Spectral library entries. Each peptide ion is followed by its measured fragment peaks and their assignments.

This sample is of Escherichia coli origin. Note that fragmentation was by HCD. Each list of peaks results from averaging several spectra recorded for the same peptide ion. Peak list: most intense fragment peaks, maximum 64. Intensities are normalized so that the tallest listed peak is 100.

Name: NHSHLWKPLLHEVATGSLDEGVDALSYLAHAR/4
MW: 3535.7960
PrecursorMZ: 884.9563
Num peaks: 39
245.079 9 int(DE)
246.158 11 y2
252.111 23 b2
272.126 6 int(GVD)
302.101 10 int(DEG)
339.143 7 b3
383.218 19 y3
430.233 38
454.256 32 y4
567.341 25 y5
589.289 15 b5
712.711 17 b19+++
730.403 38 y6
746.898 9 b12++
755.724 9 b20+++
774.731 14 b21+++
775.386 20
796.433 13 b13++
817.437 100 y7
831.952 15 b14++
846.097 13 b23+++
876.451 19
882.478 9 b15++
930.522 44 y8
945.500 16 b17-H2O++
954.504 14 b17++
1001.554 43 y9
1002.040 13 b18-H2O++
1011.048 12 b18++
1060.554 9
1068.563 34 b19++
1116.587 67 y10
1133.087 12 b20++
1153.579 11
1161.600 37 b21++
1211.626 11
1269.145 11
1272.685 36 y12
1304.162 11 b24++
P(correct): 0.99

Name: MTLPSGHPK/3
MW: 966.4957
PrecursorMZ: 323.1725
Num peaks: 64
69.070 3
70.066 28 imm P
72.081 35
74.061 3 y1++
84.045 4
84.081 23 imm K-NH3
86.097 100 imm L/I
92.263 2
101.071 3
104.053 33 imm M
110.072 25 imm H
120.081 8
129.102 40 y1-H2O
130.086 16 y1-NH3
136.076 7
143.118 3
147.113 18 y1
157.097 2
160.079 14
167.093 4 int(GH-CO)
169.133 4
175.119 7
185.165 28
187.108 3
187.144 43 int(TL-CO)
195.088 3 int(GH)
197.129 5 int(TL-H2O)
200.139 3
205.100 6 a2
209.103 3
213.160 4
215.085 4 b2-H2O
215.103 3
215.139 4 int(TL)
218.150 6
226.155 6 y2-H2O
233.095 2 b2
235.119 4 int(HP)
239.113 3
244.166 16 y2
270.168 5
282.120 6 int(SGH)
285.134 4
310.115 4
310.150 3
311.669 22 y6++
320.693 4
351.177 11
354.141 3
357.219 8
378.206 3
380.175 3
402.270 5
406.754 3
425.177 6
438.246 3 y4
471.304 2
525.279 13 y5
539.330 4
582.335 2
600.346 13
622.331 14 y6
713.431 5
755.404 3
P(correct): 0.99